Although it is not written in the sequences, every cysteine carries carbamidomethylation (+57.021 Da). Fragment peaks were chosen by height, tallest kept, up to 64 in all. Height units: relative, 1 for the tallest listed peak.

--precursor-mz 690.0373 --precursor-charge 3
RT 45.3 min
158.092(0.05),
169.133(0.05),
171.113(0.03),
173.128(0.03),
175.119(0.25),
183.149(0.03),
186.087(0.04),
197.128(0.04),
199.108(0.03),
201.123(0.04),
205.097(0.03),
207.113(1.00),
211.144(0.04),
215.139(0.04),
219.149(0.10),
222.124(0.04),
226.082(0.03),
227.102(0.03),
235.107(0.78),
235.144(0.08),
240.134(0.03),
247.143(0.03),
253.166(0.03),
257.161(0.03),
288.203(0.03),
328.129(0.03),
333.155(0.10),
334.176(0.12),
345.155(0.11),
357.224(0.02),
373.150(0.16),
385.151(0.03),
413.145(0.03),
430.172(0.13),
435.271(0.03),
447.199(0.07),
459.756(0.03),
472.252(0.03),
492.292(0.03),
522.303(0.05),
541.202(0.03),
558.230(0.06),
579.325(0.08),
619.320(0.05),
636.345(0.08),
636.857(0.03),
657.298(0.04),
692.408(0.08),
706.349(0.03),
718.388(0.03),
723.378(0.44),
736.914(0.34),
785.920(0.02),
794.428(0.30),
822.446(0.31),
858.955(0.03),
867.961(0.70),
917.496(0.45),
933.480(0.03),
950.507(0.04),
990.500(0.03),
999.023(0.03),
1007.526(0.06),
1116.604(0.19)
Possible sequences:
  AYVFDSLRPTPELSFAVR | very strong
Formula: C96H146N24O27
Precursor error: +5.4 ppm
Explained intensity: 66%
Protein match: Phosphoglucomutase (pgcA_1, C7G6G9)
Protein positions: 115-132
Organism: Roseburia intestinalis
Observed mass: 2067.090 Da
Peak annotations:
207.11	a2
235.11	b2
867.96	y15++
917.50	y16++
736.91	y13++
794.43	y14++
175.12	y1
1116.60	y10
334.18	b3
219.15	int(VF-CO)
692.41	y6
579.33	y5
158.09	y1-NH3
201.12	int(SL)
257.16	y2-NH3
636.86	y11++
199.11	int(PT)
227.10	int(PE)
173.13	int(SL-CO)
247.14	int(VF)
858.96	y15-H2O++
492.29	y4
171.11	int(AV)
472.25	int(DSLR)
999.02	y17++
459.76	y8++
357.22	int(SLR)
785.92	y14-NH3++

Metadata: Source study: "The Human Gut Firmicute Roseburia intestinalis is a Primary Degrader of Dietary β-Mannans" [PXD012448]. Derived from Roseburia intestinalis L1-82. Conditions of this sample: strain: L1-82; genome: PRJNA30005; medium: YCFA with 0.5% acetylated galactoglucomannan; time: mid-exponential phase. The peptides result from digestion with trypsin. Data were collected with HCD fragmentation on Q Exactive.